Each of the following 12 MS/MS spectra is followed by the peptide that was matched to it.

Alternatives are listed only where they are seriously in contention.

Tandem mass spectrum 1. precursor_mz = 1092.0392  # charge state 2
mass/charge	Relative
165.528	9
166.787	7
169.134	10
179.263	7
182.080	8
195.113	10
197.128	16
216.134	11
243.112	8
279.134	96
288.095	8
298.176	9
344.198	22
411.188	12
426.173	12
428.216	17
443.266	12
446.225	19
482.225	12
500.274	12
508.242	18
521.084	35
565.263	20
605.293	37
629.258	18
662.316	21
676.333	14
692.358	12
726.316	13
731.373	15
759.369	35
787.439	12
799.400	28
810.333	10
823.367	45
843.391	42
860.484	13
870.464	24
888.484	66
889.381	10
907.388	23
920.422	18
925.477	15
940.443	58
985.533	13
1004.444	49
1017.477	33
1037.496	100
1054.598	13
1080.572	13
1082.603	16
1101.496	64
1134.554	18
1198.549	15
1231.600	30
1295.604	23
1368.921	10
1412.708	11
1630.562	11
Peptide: SKETPVFVPPPPPPTDAM[Oxidation]PY
Estimated probability: 0.99
Alternatives: -
Monoisotopic mass: 2182.0656 Da | Matched intensity: 66% | Backbone bonds with an ion: 11 of 19 | Protein match: Na(+)/H(+) exchange regulatory cofactor-like protein nrfl-1 (nrfl-1, G5EDM4) | Cleavage: one end was not made by the enzyme
Peak identities:
182.080,y1
216.134,b2
279.134,y2
298.176,int. TPV
344.198,int. PVF
411.188,int. PPTD
426.173,y3
428.216,b4-H2O
443.266,int. PVFV
446.225,b4
482.225,int. PPTDA
508.242,int. PPPTD
605.293,int. PPPPTD
629.258,int. PPTDAM[Oxidation]
810.333,y7
843.391,y8-CH4SO
860.484,a8
870.464,b8-H2O
888.484,b8
889.381,y8-H2O
907.388,y8
940.443,y9-CH4SO
985.533,b9
1004.444,y9
1037.496,y10-CH4SO
1054.598,a10
1082.603,b10
1101.496,y10
1134.554,y11-CH4SO
1198.549,y11
1231.600,y12-CH4SO
1295.604,y12

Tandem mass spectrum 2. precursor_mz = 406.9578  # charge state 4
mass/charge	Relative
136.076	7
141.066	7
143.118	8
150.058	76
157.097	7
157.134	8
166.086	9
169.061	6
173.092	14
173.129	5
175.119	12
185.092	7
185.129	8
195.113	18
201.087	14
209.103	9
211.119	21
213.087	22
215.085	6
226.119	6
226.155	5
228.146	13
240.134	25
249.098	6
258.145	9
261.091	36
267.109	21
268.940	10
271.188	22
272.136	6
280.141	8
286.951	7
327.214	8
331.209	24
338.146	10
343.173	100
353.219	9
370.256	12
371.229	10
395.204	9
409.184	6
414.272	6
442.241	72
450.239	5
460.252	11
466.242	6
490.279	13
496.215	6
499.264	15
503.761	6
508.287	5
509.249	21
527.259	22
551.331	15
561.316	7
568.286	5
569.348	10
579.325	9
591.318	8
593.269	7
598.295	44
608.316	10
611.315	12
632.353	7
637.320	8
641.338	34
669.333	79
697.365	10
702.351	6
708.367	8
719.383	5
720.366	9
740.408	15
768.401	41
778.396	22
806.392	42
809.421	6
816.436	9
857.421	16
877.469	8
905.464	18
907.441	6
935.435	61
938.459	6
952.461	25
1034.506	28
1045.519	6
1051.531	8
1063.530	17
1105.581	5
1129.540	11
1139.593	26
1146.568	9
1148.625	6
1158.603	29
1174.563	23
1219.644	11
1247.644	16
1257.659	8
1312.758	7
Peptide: VARDPSAAHEKLAEM
Estimated probability: 0.99
Alternatives: -
Monoisotopic mass: 1623.8039 Da | Matched intensity: 36% | Backbone bonds with an ion: 8 of 14 | Protein match: Small-subunit processome (CELE_F27C1.6, P91280) | Cleavage: one end was not made by the enzyme
Peak identities:
143.118,a2
150.058,y1
261.091,y2-H2O
280.141,int. AAH
327.214,b3
338.146,int. AHE
343.173,int. ARD
353.219,int. EKL-H2O
371.229,int. EKL
395.204,y11³⁺
409.184,int. AAHE
442.241,b4
466.242,int. AHEK
508.287,int. HEKL
509.249,y14³⁺
591.318,y5
593.269,int. PSAAHE
608.316,b6-H2O
697.365,b7
702.351,y6-H2O
720.366,y6
740.408,a8
768.401,b8
857.421,y7
877.469,a9
905.464,b9
1034.506,b10
1257.659,b12-H2O

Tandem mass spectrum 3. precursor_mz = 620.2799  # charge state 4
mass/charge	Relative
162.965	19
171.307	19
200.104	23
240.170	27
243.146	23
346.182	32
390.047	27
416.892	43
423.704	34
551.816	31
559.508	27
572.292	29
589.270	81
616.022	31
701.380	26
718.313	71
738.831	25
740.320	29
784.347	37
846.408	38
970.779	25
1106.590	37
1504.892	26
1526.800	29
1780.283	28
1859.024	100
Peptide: KNGSGDGEEKEDEEKKEGGEGGGR
Estimated probability: 0.90
Alternatives: -
Monoisotopic mass: 2477.0902 Da | Matched intensity: 37% | Backbone bonds with an ion: 6 of 23 | Protein match: K Homology domain-containing protein (CELE_E02D9.1, Q8MXD9) | Cleavage: one end was not made by the enzyme
Peak identities:
243.146,b2
346.182,y4
423.704,y9²⁺
589.270,y7
616.022,prec-NH3⁴⁺
718.313,y8
738.831,y14²⁺
846.408,y9

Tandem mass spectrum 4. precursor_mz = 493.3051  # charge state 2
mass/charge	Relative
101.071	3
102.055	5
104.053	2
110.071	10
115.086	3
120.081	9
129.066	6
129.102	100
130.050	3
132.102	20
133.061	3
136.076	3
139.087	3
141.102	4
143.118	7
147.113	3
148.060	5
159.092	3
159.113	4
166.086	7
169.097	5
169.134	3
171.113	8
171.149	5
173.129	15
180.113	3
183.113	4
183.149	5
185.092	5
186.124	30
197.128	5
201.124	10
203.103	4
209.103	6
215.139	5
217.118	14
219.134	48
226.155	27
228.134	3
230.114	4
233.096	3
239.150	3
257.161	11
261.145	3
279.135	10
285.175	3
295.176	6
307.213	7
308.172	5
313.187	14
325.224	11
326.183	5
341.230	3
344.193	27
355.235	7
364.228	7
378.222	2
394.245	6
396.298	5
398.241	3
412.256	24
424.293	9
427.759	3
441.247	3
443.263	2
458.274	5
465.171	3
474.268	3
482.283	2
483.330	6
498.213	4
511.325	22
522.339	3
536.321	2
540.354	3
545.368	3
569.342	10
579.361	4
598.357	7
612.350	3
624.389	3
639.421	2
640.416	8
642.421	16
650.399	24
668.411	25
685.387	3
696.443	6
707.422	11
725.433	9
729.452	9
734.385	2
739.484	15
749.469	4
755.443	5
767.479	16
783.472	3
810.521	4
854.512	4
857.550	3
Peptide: AGKSPKVVSL
Estimated probability: 0.99
Alternatives: -
Monoisotopic mass: 984.5968 Da | Matched intensity: 43% | Backbone bonds with an ion: 8 of 9 | Protein match: Acetyl-CoA hydrolase (acer-1, Q18599) | Cleavage: one end was not made by the enzyme
Peak identities:
101.071,a2
129.066,b2
132.102,y1
201.124,y2-H2O
219.134,y2
239.150,b3-H2O
257.161,b3
285.175,b6²⁺
295.176,int. KSP-H2O
313.187,int. KSP
325.224,int. PKV
326.183,b4-H2O
344.193,b4
412.256,int. SPKV
424.293,int. PKVV
427.759,b9²⁺
441.247,b5
511.325,int. PKVVS
545.368,y5
569.342,b6
640.416,a7
642.421,y6
650.399,b7-H2O
668.411,b7
729.452,y7
739.484,a8
749.469,b8-H2O
767.479,b8
854.512,b9
857.550,y8

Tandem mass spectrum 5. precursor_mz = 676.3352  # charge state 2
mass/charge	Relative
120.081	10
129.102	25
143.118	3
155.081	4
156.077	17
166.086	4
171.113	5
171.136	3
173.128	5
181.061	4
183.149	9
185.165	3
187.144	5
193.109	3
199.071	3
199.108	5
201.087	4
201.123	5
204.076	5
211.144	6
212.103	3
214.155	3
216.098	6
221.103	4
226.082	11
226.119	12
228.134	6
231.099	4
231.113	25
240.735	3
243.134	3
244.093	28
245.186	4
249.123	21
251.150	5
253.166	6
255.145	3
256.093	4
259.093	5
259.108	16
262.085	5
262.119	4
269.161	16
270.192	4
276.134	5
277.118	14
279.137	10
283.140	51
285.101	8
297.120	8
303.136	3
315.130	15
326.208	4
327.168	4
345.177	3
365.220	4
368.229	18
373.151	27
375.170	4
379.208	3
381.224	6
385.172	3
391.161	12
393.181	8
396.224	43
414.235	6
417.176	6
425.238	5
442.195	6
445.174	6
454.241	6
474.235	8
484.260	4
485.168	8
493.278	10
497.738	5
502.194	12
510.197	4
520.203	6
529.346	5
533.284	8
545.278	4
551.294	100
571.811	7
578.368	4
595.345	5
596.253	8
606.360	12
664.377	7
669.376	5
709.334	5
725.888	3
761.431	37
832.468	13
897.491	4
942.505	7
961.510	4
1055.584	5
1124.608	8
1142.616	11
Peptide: EFNEAPLPGQIH
Estimated probability: 0.99
Alternatives: -
Monoisotopic mass: 1350.6568 Da | Matched intensity: 50% | Backbone bonds with an ion: 9 of 11 | Protein match: RNA helicase (ddx-17, Q9XUW5) | Cleavage: one end was not made by the enzyme
Peak identities:
120.081,Imm-F
156.077,y1
249.123,a2
251.150,y2-H2O
259.108,b2-H2O
269.161,y2
277.118,b2
283.140,int. PGQ
297.120,int. NEA-H2O
315.130,int. NEA
365.220,int. PLPG
373.151,b3-H2O
379.208,y3-H2O
391.161,b3
396.224,int. LPGQ
454.241,y4
493.278,int. PLPGQ
502.194,b4-H2O
520.203,b4
551.294,y5
606.360,int. PLPGQI
664.377,y6
761.431,y7
832.468,y8
961.510,y9

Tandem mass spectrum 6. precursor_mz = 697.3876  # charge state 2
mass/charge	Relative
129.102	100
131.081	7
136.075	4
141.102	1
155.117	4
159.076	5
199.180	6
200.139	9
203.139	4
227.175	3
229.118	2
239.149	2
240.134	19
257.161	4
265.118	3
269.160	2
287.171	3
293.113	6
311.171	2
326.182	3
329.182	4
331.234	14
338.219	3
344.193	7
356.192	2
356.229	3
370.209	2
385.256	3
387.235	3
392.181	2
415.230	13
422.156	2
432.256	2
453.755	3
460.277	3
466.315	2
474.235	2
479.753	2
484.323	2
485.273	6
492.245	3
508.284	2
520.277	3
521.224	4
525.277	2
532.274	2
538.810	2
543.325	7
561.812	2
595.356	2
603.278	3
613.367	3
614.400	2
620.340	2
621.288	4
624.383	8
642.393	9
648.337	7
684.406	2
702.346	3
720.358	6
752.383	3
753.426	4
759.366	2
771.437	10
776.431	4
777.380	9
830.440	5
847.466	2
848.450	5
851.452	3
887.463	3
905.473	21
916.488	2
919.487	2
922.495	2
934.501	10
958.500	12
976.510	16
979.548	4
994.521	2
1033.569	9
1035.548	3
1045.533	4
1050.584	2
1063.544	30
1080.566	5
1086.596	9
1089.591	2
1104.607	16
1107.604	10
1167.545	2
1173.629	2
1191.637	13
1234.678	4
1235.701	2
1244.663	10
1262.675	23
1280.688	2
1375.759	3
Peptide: SAKGAKVEYEKAL
Estimated probability: 0.99
Alternatives: -
Monoisotopic mass: 1392.7613 Da | Matched intensity: 43% | Backbone bonds with an ion: 11 of 12 | Protein match: Chaperonin homolog Hsp-60, mitochondrial (hsp-60, P50140) | Cleavage: one end was not made by the enzyme
Peak identities:
131.081,a2
136.075,Imm-Y
159.076,b2
203.139,y2
257.161,int. AKG
269.160,b3-H2O
287.171,b3
311.171,int. EKA-H2O
326.182,b4-H2O
329.182,int. EKA
331.234,y3
344.193,b4
356.229,int. GAKV
385.256,int. KGAK
387.235,a5
392.181,int. VEY
415.230,b5
422.156,int. EYE
460.277,y4
492.245,int. YEKA
520.277,int. KVEY
521.224,int. VEYE
532.274,b10²⁺
543.325,b6
614.400,a7
624.383,b7-H2O
642.393,b7
752.383,y6
753.426,b8-H2O
771.437,b8
851.452,y7
916.488,b9-H2O
934.501,b9
979.548,y8
1035.548,a10
1045.533,b10-H2O
1050.584,y9
1063.544,b10
1089.591,y10-H2O
1107.604,y10
1173.629,b11-H2O
1191.637,b11
1234.678,a12
1235.701,y11
1244.663,b12-H2O
1262.675,b12

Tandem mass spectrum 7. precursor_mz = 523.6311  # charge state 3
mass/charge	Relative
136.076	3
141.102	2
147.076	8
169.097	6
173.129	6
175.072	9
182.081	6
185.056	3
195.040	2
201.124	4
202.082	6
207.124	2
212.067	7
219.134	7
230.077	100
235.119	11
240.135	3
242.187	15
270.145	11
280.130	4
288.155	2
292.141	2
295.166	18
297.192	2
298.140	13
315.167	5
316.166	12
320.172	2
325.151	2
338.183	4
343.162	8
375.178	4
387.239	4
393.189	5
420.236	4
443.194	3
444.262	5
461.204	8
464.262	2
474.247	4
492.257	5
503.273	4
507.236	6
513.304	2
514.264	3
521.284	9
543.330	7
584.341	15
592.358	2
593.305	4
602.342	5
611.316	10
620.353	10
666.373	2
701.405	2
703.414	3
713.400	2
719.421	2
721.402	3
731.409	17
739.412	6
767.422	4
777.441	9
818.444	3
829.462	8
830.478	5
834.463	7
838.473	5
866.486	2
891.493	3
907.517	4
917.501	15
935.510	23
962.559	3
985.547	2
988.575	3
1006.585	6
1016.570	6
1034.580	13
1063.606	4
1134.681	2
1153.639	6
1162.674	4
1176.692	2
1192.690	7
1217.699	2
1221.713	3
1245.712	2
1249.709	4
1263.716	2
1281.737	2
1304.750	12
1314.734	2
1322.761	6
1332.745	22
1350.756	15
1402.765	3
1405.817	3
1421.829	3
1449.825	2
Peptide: SSLKPAFVKPHGTVT
Estimated probability: 0.99
Alternatives: -
Monoisotopic mass: 1567.8722 Da | Matched intensity: 35% | Backbone bonds with an ion: 13 of 14 | Protein match: Probable 3-ketoacyl-CoA thiolase (hadb-1, P34255) | Cleavage: one end was not made by the enzyme
Peak identities:
147.076,a2
175.072,b2
201.124,y2-H2O
219.134,y2
270.145,b3-H2O
288.155,b3
292.141,int. PHG
297.192,int. KPA
316.166,int. PAF
393.189,int. PHGT
420.236,int. KPHG
444.262,int. KPAF
492.257,int. PHGTV
513.304,b5
514.264,y5
543.330,int. PAFVK
584.341,b6
593.305,y6-H2O
611.316,y6
703.414,a7
713.400,b7-H2O
721.402,y7-H2O
731.409,b7
739.412,y7
830.478,b8
838.473,y8
985.547,y9
1153.639,y11
1192.690,b11
1221.713,a12
1249.709,b12
1263.716,y12-H2O
1281.737,y12
1322.761,a13
1332.745,b13-H2O
1350.756,b13
1421.829,a14
1449.825,b14

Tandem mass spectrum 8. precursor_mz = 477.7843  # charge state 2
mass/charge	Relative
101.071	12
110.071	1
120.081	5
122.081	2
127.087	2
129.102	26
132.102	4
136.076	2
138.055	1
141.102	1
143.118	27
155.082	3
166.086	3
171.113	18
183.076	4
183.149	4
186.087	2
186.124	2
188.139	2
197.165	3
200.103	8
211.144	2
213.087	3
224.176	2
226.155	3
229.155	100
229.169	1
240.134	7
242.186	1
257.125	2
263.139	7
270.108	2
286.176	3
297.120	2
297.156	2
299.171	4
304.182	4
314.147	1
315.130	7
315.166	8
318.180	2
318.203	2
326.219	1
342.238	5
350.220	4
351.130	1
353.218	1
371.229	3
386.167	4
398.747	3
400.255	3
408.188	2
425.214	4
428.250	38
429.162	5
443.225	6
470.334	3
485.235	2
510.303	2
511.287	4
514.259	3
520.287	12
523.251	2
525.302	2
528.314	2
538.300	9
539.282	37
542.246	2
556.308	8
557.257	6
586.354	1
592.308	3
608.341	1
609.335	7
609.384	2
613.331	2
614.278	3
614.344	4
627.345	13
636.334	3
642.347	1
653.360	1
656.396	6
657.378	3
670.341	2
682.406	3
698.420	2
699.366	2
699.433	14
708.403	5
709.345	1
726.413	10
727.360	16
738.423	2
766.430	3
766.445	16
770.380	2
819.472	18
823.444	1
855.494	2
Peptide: VAQGEKLPL
Estimated probability: 0.99
Alternatives: -
Monoisotopic mass: 953.5546 Da | Matched intensity: 47% | Backbone bonds with an ion: 7 of 8 | Protein match: Methylcrotonoyl-CoA carboxylase subunit alpha, mitochondrial (mccc-1, O45430) | Cleavage: one end was not made by the enzyme
Peak identities:
101.071,Imm-Q
132.102,y1
143.118,a2
171.113,b2
211.144,y2-H2O
229.155,y2
257.125,int. AQG
297.120,int. QGE-H2O
297.156,int. GEK-H2O
299.171,b3
315.130,int. QGE
315.166,int. GEK
342.238,y3
353.218,int. EKL-H2O
371.229,int. EKL
386.167,int. AQGE
428.250,y8²⁺
443.225,int. QGEK
470.334,y4
485.235,b5
613.331,b6
656.396,y6
698.420,a7
708.403,b7-H2O
726.413,b7
766.445,y7-H2O
855.494,y8

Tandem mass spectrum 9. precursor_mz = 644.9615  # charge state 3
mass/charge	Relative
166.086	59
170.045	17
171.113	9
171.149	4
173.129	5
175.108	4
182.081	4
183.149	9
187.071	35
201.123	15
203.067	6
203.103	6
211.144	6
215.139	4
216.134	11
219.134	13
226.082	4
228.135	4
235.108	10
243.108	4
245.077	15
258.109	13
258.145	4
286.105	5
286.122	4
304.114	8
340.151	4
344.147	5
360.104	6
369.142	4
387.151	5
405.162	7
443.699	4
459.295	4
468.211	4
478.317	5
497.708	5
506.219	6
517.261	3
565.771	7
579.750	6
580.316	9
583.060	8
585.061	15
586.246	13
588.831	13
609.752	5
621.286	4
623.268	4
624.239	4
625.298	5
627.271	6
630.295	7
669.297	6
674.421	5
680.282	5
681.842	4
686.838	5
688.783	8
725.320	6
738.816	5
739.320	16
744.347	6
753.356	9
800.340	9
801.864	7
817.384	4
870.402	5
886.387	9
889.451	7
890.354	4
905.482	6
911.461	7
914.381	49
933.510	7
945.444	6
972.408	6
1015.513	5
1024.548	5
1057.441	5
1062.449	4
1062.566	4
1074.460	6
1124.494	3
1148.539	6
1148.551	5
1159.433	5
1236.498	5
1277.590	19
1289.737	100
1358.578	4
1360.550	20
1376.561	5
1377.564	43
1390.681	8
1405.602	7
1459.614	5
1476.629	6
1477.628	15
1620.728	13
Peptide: SKKTTKDEDDELDDFF
Estimated probability: 0.99
Alternatives: -
Monoisotopic mass: 1931.8636 Da | Matched intensity: 18% | Backbone bonds with an ion: 9 of 15 | Protein match: NUC153 domain-containing protein (CELE_F58B3.4, Q20969) | Cleavage: one end was not made by the enzyme
Peak identities:
166.086,y1
216.134,b2
517.261,b9²⁺
565.771,b10-H2O²⁺
630.295,b11-H2O²⁺
674.421,b6
686.838,b12-H2O²⁺
744.347,b13-H2O²⁺
753.356,b13²⁺
801.864,b14-H2O²⁺
1015.513,b9-H2O
1148.539,b10
1277.590,b11
1390.681,b12
1620.728,b14

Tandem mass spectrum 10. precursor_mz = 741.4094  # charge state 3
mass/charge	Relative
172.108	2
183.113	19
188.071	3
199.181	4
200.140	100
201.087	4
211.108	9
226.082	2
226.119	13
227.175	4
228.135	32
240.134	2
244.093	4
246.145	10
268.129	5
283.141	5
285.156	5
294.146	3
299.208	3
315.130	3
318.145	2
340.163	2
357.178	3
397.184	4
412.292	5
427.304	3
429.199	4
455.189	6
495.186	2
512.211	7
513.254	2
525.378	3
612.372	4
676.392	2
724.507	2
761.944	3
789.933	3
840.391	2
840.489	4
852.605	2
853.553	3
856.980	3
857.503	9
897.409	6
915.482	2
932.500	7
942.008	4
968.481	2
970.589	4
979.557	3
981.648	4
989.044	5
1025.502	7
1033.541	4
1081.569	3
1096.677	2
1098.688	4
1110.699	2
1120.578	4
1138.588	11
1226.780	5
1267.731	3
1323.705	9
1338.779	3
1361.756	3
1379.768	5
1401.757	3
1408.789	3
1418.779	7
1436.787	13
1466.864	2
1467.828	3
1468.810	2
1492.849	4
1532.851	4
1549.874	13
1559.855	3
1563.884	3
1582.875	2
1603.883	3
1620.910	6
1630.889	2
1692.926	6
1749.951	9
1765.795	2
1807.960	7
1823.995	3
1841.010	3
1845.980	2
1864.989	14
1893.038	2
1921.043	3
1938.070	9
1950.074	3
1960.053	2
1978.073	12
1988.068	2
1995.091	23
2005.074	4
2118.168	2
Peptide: NIGPQNDQEKKIGKIIAENL
Estimated probability: 0.90
Alternatives: -
Monoisotopic mass: 2221.2066 Da | Matched intensity: 53% | Backbone bonds with an ion: 9 of 19 | Protein match: Acetyl-CoA hydrolase (acer-1, Q18599) | Cleavage: one end was not made by the enzyme
Peak identities:
199.181,int. II-CO
200.140,a2
201.087,int. AE
211.108,b2-NH3
226.119,int. PQ
227.175,int. II
228.135,b2
244.093,int. DQ
246.145,y2
268.129,b3-NH3
283.141,int. GPQ
285.156,b3
299.208,int. KIG
315.130,int. AEN
340.163,int. PQN
357.178,y3-H2O
397.184,int. GPQN
412.292,int. IGKI
427.304,int. KKIG
429.199,y4-NH3
455.189,int. PQND
840.489,y8-NH3
856.980,y15²⁺
857.503,y8
970.589,y9
989.044,b18²⁺
1098.688,y10
1226.780,y11
1466.864,y13-NH3
1823.995,y16-NH3
1841.010,y16
1921.043,y17-NH3
1938.070,y17
1960.053,b18-NH3
1978.073,y18-NH3
1995.091,y18

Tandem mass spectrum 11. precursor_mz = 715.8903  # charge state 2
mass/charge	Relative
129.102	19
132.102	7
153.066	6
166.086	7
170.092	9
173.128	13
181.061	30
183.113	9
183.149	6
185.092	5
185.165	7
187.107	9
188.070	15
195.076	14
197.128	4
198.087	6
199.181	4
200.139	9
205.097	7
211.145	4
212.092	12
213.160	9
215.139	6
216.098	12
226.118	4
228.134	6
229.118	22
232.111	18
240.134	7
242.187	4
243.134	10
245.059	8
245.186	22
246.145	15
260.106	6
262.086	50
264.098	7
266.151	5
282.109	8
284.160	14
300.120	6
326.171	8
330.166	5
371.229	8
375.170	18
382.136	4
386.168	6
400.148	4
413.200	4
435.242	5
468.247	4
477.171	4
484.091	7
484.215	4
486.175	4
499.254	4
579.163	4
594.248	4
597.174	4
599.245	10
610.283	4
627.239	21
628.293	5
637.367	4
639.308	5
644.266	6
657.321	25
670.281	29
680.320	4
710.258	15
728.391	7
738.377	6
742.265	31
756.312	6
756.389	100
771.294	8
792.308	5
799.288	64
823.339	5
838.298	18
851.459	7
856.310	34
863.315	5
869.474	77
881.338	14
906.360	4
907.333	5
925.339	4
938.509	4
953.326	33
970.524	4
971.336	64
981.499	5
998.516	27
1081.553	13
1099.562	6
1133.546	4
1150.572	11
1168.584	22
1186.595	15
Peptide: KLENGDVIETSLL
Estimated probability: 0.99
Alternatives: -
Monoisotopic mass: 1429.7664 Da | Matched intensity: 29% | Backbone bonds with an ion: 9 of 12 | Protein match: Ubiquinone biosynthesis monooxygenase COQ6, mitochondrial (coq-6, O01884) | Cleavage: one end was not made by the enzyme
Peak identities:
132.102,y1
242.187,b2
245.186,y2
371.229,b3
386.168,int. NGDV
435.242,b8²⁺
468.247,b4-NH3
639.308,b6-H2O
657.321,b6
728.391,a7
738.377,b7-H2O
756.389,b7
851.459,b8-H2O
869.474,b8
970.524,a9
998.516,b9
1081.553,b10-H2O
1099.562,b10
1168.584,b11-H2O
1186.595,b11

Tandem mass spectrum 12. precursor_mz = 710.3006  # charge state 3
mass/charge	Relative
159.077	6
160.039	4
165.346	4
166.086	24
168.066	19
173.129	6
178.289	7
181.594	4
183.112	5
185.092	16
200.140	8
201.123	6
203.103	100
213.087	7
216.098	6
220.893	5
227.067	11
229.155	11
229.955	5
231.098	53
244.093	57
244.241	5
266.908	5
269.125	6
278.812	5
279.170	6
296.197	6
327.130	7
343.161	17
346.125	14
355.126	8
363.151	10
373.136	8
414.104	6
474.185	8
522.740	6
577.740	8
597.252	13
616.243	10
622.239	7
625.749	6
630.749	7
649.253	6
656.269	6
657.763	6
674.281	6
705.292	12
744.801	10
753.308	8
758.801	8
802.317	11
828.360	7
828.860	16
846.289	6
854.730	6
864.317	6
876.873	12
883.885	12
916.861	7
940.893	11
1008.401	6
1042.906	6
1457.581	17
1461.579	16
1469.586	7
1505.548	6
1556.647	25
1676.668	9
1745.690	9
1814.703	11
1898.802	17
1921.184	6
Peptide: TEDQVVSTDFVSDTNSSIF and a calcium ion in place of two protons (+37.947 Da), position not fixed by the fragments
Estimated probability: 0.90
Alternatives: -
Peak identities:
166.086,y1
203.103,a2
213.087,b2-H2O
231.098,b2
279.170,y2
343.161,int. DQV
346.125,b3
355.126,int. EDQ-H2O
373.136,int. EDQ
474.185,b4
1457.581,y13
1461.579,b13
1556.647,y14
1676.668,b15
1745.690,b16-H2O
1898.802,y17

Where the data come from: Sampled organism(s): Caenorhabditis elegans. The enzyme used for digestion was chymotrypsin.